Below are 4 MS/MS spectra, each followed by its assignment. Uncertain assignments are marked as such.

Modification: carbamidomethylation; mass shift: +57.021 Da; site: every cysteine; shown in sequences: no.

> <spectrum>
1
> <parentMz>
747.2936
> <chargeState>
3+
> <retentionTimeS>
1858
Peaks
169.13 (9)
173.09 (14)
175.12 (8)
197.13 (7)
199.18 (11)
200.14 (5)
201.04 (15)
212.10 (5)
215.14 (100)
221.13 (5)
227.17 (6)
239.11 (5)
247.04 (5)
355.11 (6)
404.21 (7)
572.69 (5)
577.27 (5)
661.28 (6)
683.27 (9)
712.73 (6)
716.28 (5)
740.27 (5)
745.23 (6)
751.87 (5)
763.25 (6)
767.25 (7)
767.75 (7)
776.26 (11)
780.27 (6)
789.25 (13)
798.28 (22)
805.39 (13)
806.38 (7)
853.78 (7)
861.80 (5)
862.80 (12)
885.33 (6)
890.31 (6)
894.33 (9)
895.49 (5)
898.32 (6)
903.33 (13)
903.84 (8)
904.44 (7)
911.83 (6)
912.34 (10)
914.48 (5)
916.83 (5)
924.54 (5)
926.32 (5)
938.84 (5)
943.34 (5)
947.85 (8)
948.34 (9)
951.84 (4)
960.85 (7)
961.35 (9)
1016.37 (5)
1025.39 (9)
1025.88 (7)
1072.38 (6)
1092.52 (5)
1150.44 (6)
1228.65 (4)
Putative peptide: ATFDEEEGRDEYDEVAMPV with a calcium ion in place of two protons (+37.947 Da); the site is not settled, 90%
Identified fragments: 173.09 [b2]; 197.13 [y2-18]; 215.14 [y2]; 683.27 [y6]; 853.78 [b14-18^2]; 862.80 [b14^2]; 894.33 [y15-18^2]; 903.33 [y15^2]; 912.34 [b15^2]; 938.84 [b16-18^2]; 943.34 [y8-18]; 947.85 [b16^2]; 951.84 [y16-18^2]; 960.85 [y16^2]; 961.35 [y8]; 1025.39 [y17-18^2]; 1025.88 [y17-17^2]; 1072.38 [y9-18]; 1150.44 [b10]

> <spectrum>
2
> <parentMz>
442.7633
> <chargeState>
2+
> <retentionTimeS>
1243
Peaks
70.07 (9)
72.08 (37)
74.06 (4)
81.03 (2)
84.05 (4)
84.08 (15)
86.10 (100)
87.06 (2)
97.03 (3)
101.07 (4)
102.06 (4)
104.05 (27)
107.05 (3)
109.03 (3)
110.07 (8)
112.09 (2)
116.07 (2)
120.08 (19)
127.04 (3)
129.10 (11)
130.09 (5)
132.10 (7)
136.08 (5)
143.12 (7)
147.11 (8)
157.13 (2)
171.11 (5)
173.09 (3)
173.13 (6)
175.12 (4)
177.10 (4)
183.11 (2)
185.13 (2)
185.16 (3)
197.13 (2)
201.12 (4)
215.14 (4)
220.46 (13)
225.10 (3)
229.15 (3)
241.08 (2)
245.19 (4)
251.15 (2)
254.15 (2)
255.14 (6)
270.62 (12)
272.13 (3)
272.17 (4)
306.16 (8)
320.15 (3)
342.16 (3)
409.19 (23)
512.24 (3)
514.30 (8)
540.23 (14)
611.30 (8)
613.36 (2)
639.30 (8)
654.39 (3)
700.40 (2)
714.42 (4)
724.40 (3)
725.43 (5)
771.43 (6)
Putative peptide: unidentified

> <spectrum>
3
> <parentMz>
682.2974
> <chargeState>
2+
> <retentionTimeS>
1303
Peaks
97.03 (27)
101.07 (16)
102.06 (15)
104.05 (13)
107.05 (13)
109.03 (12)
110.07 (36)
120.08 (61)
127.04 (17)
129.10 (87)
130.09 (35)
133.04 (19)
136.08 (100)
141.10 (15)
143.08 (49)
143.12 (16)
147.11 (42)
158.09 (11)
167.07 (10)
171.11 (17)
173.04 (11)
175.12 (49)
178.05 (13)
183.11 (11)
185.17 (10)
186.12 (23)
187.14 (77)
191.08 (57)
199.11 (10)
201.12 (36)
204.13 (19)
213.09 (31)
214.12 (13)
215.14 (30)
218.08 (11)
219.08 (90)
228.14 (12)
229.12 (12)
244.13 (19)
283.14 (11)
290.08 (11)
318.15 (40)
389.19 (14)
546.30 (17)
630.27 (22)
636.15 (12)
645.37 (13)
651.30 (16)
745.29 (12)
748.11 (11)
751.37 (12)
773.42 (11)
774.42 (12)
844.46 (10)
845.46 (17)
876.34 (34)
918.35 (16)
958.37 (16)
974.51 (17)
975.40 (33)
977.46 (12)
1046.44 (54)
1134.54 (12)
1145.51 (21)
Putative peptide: SMVAVMDSDTTGK plus a sodium ion in place of a proton (+21.982 Da), site not determined, 90%
Identified fragments: 104.05 [M immonium]; 129.10 [y1-18]; 130.09 [y1-17]; 147.11 [y1]; 186.12 [y2-18]; 191.08 [a2]; 204.13 [y2]; 219.08 [b2]; 318.15 [b3]; 389.19 [b4]; 630.27 [y6]; 745.29 [y7]; 876.34 [y8]; 958.37 [b9]; 975.40 [y9]; 1046.44 [y10]; 1145.51 [y11]

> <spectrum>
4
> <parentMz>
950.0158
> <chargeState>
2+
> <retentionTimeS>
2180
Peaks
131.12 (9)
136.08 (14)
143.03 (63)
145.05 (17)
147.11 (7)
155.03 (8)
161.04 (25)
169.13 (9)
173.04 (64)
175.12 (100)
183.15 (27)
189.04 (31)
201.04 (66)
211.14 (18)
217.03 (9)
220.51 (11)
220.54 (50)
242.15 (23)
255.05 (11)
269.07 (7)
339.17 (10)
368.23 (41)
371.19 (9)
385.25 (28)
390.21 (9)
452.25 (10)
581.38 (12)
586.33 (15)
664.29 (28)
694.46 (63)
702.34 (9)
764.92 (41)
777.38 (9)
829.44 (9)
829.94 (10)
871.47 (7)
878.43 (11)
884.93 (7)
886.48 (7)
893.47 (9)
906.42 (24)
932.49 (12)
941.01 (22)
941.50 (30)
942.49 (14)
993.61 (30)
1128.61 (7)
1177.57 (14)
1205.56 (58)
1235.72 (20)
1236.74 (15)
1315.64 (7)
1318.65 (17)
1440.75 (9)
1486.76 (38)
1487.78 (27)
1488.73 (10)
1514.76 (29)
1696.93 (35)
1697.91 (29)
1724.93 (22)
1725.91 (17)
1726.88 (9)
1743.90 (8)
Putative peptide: LQEAAELEAVELPVPIR, carrying a sodium ion in place of a proton (+21.982 Da) at an undetermined site, 90%
Identified fragments: 175.12 [y1]; 183.15 [LP-28 internal]; 211.14 [LP internal]; 242.15 [b2]; 368.23 [y3-17]; 371.19 [b3]; 385.25 [y3]; 581.38 [y5]; 664.29 [b6]; 694.46 [y6]; 764.92 [y14^2]; 829.44 [y15^2]; 829.94 [y15^2+i]; 893.47 [y16^2]; 906.42 [b8]; 941.01 [precursor-18^2]; 941.50 [precursor-17^2]; 993.61 [y9]; 1177.57 [a11]; 1205.56 [b11]; 1318.65 [b12]; 1514.76 [b14]

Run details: The enzyme used for digestion was trypsin. MS instrument: Q Exactive HF | fragmentation: HCD.